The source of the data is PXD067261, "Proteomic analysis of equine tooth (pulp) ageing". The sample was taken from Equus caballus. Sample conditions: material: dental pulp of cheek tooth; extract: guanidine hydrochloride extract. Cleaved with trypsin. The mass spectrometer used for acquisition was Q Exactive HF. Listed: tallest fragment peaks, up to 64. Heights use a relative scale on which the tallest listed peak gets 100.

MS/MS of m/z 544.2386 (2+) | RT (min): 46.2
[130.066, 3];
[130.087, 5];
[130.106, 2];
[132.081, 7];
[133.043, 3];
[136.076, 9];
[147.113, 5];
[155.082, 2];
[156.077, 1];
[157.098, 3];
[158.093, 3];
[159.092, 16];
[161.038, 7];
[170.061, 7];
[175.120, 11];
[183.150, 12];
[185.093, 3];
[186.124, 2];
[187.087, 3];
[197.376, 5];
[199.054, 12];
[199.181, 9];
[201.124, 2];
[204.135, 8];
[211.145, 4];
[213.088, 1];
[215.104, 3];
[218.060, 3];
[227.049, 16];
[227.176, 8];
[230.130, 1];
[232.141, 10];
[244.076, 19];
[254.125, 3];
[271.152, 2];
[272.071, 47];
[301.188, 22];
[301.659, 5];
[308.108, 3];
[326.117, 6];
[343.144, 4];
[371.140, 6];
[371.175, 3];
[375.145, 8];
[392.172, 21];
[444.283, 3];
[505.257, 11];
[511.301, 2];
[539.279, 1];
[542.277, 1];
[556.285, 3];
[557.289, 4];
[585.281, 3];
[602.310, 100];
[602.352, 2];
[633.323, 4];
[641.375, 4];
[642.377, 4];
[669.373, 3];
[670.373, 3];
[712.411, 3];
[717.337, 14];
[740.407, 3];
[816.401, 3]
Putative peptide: C(cam)Q(-nh3)VDPIC(cam)GR (90%)
PTMs: carbamidomethylation on C1, ammonia loss on Q2 and carbamidomethylation on C7 | Elemental formula: C43H70N14O15S2 | Share of listed intensity explained: 59% | Cleavages seen: 7 of 8 | Source protein: Fibrillin-1 (FBN1, F7CKI7) | Species: Equus caballus | Neutral mass: 1086.463 Da | Residues the ladder does not order: C1-Q2
Peak assignments:
| m/z | ion |
|---|---|
| 133.043 | a1 |
| 158.093 | y1-NH3 |
| 175.120 | y1 |
| 183.150 | internal PI-CO |
| 185.093 | internal DP-CO |
| 211.145 | internal PI |
| 213.088 | internal DP |
| 215.104 | internal VD |
| 218.060 | internal C(cam)G |
| 232.141 | y2 |
| 244.076 | a2 |
| 272.071 | b2 |
| 301.659 | y5^2+ |
| 343.144 | a3 |
| 371.140 | b3 |
| 371.175 | internal PIC(cam) |
| 375.145 | y3-NH3 |
| 392.172 | y3 |
| 505.257 | y4 |
| 585.281 | y5-NH3 |
| 602.310 | y5 |
| 717.337 | y6 |
| 816.401 | y7 |